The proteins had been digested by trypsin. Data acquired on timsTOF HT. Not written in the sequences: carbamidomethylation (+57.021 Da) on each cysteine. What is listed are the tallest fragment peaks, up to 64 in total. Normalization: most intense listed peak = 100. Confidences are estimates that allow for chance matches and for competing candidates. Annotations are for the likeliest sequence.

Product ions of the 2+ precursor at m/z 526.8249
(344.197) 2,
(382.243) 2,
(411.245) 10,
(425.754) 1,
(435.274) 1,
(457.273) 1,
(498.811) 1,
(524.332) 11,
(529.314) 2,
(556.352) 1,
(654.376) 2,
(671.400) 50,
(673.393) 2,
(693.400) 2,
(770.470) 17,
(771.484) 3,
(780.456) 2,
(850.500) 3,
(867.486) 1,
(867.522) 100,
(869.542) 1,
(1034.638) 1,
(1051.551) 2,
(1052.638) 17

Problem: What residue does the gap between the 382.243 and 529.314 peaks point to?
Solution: The peaks are 147.071 apart, matching phenylalanine (F) with residue mass 147.068.

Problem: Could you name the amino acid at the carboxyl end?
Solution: Arginine (R).

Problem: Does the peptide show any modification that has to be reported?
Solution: No, none to report.

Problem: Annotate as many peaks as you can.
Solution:
ion	m/z
y3	411.25
y4	524.33
y5	671.40
y6	770.47
y7	867.52
b4	382.24
b5	529.31
y5-NH3	654.38
y7-NH3	850.50
y7-NH3^2	425.75
prec	1052.64
internal-PVF	344.20
internal-PVFIV	556.35

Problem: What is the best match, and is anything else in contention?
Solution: GKPVFIVHR, probability 99%